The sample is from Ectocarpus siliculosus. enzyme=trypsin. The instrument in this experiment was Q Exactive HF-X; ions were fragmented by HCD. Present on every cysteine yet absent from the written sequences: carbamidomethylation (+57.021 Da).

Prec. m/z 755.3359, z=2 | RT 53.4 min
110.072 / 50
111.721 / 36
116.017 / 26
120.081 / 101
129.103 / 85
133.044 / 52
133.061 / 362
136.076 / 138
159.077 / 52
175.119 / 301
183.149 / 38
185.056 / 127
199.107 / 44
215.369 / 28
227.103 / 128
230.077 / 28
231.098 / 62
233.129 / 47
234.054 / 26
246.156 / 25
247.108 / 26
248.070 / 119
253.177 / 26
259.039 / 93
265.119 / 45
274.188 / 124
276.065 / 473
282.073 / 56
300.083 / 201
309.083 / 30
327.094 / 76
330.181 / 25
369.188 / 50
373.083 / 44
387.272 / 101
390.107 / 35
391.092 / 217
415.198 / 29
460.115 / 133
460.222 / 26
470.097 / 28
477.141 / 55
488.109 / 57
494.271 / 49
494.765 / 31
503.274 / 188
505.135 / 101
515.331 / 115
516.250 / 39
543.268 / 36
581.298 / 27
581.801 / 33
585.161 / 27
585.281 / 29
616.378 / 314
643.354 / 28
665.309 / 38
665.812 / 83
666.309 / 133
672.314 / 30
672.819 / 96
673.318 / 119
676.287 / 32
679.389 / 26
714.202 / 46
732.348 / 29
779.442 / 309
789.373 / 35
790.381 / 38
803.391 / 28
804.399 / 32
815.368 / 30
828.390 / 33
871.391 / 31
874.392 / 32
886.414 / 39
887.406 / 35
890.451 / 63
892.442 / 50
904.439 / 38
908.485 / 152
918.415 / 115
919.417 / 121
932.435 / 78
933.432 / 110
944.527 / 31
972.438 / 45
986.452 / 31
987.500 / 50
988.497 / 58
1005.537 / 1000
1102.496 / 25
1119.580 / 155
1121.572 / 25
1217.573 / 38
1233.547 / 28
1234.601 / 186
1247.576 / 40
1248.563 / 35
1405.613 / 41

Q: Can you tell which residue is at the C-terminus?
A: Residue: arginine (R).

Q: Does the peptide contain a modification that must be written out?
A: Nope.

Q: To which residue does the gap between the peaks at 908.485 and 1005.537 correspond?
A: Observed 97.052, residue mass 97.053, matched to proline (P).

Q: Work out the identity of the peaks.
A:
y8	1005.537
b2	276.065
y5	616.378
y6	779.442
y1	175.119
b3	391.092
y8^2	503.274
y10	1234.601
y9	1119.580
y7	908.485
immonium Y	136.076
internal PE	227.103
y2	274.188
a2	248.070
y4	515.331
b4	505.135
y3	387.272
b4-17	488.109
a4	477.141
immonium C(cam)	133.044
y8-18^2	494.271
b6-17	714.202
internal YT	265.119
b3-18	373.083
internal PE-28	199.107
y10-17	1217.573
internal CDN	390.107
internal DN	230.077
b5-17	585.161
internal YT-18	247.108

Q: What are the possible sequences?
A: DCDNPEYTQLVR (near certain)